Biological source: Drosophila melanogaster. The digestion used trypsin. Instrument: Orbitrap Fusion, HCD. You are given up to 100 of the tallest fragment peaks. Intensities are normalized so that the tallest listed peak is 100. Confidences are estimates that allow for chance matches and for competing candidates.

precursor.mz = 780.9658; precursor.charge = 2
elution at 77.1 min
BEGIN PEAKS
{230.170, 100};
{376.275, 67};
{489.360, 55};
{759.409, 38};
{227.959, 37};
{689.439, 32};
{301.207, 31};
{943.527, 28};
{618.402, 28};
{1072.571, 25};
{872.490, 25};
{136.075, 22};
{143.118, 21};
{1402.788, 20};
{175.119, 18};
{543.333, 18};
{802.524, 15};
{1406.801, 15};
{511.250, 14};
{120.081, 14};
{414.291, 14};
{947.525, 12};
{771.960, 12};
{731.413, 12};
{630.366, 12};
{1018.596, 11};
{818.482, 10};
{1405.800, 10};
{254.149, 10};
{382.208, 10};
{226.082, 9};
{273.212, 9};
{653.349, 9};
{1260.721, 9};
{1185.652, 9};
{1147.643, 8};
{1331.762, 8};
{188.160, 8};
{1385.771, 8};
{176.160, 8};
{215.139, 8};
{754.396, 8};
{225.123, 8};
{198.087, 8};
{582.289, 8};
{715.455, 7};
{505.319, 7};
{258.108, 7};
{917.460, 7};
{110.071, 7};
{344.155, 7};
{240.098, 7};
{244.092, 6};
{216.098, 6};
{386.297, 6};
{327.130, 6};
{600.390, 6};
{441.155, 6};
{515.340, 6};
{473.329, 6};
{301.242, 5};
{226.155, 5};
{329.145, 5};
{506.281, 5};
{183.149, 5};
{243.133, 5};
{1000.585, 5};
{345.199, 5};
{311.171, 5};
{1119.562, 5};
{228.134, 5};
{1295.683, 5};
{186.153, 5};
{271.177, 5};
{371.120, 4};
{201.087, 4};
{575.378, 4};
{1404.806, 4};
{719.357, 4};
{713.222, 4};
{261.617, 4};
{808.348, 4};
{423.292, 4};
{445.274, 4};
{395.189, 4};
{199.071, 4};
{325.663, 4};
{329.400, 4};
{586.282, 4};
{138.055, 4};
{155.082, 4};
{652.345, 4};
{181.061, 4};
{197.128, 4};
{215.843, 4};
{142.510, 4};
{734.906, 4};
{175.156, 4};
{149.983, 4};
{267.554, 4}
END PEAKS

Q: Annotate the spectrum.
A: {"376.275": "y1 +K(tmt)", "489.360": "y2 +L", "618.402": "y3 +E", "689.439": "y4 +A", "802.524": "y5 +L", "1018.596": "y7 +SQ(deam)", "1147.643": "y8 +E", "1260.721": "y9 +L", "301.207": "b1 +(tmt)-A", "414.291": "b2 +L", "543.333": "b3 +E", "630.366": "b4 +S", "759.409": "b5 +Q(deam)", "872.490": "b6 +L", "943.527": "b7 +A", "1072.571": "b8 +E", "1185.652": "b9 +L", "600.390": "y3-18", "1000.585": "y7-18", "273.212": "a1", "386.297": "a2", "515.340": "a3", "731.413": "a5", "771.960": "precursor-18^2", "201.087": "int. AE", "215.139": "int. LE-28", "225.123": "int. LE-18", "243.133": "int. LE", "230.170": "tag ion"}

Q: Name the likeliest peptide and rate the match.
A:
1. (tmt)-ALESQ(deam)LAELK(tmt) (near certain, 99%)

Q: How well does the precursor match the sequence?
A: Theory gives m/z 780.9661; the error is then -0.4 ppm.

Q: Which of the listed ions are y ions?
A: y1, y2, y3, y4, y5, y7, y8 and y9.